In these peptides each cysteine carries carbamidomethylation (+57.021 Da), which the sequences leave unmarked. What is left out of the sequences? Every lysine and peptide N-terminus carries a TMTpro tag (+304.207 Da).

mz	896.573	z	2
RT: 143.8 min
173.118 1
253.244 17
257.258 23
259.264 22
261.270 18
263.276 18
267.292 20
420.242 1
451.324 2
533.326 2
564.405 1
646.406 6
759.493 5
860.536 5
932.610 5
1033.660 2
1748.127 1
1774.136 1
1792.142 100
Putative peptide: DLIITPATVLK
Match probability: 90%
Could also be: none found
Mods: only the fixed ones
Elemental formula: C71[13C]14H148N14[15N]4O22
Matched intensity: 52%
Bond coverage: 7 of 10
Peaks accounted for: {"420.242": "b1", "451.324": "y1", "533.326": "b2", "564.405": "y2", "646.406": "b3", "759.493": "b4", "860.536": "b5", "932.610": "y6", "1033.660": "y7", "1792.142": "prec"}

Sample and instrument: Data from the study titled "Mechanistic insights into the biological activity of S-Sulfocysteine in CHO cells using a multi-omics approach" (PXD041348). Source species: Cricetulus griseus. Sample conditions: run type: fraction series; strain: CHO-K1 GS; material: cells; extract: tryptic peptides, high pH reversed-phase fraction; fraction: fraction 4. The proteins had been digested by trypsin. Which instrument? timsTOF Pro.